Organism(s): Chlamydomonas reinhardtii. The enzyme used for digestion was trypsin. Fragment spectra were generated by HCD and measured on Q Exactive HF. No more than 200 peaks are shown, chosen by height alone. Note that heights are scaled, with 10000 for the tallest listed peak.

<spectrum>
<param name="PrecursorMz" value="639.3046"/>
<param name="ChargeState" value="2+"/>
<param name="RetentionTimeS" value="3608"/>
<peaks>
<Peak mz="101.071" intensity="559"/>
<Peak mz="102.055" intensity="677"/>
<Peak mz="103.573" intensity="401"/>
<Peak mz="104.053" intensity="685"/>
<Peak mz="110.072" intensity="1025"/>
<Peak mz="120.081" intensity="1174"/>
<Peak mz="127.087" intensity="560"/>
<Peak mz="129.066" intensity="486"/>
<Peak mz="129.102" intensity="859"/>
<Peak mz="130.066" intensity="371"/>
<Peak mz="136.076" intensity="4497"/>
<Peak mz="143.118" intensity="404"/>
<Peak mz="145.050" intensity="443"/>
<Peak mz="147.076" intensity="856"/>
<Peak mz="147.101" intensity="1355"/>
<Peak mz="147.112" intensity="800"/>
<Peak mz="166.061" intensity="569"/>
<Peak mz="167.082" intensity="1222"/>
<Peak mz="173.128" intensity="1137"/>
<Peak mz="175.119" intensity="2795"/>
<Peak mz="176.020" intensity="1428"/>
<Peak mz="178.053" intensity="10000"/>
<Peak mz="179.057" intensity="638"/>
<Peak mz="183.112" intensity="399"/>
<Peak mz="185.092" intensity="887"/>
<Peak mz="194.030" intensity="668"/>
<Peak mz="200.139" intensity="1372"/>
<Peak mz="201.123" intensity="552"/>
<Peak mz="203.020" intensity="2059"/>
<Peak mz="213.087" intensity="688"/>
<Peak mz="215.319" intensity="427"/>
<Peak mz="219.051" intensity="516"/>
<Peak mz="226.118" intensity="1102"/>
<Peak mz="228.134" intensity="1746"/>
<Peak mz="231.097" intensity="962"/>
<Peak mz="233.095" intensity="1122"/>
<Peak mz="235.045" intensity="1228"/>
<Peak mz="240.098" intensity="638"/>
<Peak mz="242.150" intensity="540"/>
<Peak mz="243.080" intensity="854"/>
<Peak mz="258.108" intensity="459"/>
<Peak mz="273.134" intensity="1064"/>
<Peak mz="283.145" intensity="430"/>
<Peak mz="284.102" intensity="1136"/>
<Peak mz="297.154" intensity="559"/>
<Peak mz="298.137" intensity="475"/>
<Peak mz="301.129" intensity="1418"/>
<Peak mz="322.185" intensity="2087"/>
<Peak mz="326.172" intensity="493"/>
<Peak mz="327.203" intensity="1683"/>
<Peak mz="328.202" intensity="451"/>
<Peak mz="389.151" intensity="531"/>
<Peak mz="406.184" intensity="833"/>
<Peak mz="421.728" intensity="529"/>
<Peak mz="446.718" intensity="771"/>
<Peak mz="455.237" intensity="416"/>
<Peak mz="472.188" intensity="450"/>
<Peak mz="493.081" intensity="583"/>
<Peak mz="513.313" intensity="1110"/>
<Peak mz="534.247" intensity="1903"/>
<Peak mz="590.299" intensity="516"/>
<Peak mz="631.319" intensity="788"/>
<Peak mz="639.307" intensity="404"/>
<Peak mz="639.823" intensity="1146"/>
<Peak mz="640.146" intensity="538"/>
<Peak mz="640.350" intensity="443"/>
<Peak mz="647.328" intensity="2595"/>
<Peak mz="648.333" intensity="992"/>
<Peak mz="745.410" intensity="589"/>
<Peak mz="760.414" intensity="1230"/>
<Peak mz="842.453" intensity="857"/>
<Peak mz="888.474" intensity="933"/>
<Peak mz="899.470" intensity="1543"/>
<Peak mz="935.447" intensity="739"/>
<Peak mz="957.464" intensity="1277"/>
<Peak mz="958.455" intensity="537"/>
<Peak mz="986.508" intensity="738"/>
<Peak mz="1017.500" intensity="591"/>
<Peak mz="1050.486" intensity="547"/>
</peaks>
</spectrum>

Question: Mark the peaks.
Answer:
101.071  Imm-Q
102.055  a1
104.053  Imm-M
175.119  y1
233.095  a2
243.080  b2-18
406.184  y3
534.247  y4
639.307  precursor^2
647.328  y5
648.333  y5 iso1
760.414  y6
888.474  y7
1017.500  y8

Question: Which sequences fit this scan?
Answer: {"EMEQLLQAC[Carbamidomethyl]R": 0.99}

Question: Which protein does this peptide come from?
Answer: Uncharacterized protein (CHLRE_03g188001v5, A0A2K3DY55), residues 563 to 572.

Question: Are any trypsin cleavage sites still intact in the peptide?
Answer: No site was missed.